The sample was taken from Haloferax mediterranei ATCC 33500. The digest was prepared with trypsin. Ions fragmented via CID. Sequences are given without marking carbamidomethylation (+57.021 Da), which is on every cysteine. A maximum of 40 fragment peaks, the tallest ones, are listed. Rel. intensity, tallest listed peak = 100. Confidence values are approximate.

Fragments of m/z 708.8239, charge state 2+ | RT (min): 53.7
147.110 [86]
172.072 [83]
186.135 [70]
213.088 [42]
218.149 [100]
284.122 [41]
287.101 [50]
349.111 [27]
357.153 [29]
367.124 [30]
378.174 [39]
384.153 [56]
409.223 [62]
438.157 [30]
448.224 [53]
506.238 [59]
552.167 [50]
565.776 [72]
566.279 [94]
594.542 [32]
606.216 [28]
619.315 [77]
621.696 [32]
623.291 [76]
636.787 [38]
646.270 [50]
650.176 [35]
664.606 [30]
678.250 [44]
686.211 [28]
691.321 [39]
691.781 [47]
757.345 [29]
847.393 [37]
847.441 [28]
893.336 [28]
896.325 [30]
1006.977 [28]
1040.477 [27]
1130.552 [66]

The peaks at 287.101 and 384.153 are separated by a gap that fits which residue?
The gap is 97.052, which matches proline (P), residue mass 97.053.

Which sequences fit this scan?
GNDPADDILQCAK
How sure: high, 99%

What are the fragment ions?
y1	147.110
y2	218.149
y3	378.174
y4	506.238
y5	619.315
y7	847.441
y10	1130.552
y10++	565.776
y11++	623.291
b2	172.072
b3	287.101
b4	384.153
b4-NH3	367.124
b5-NH3	438.157
DP internal	213.088
DPA internal	284.122
y10++ 13C	566.279

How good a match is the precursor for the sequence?
By calculation the m/z is 708.8248, which means an error of -1.3 ppm.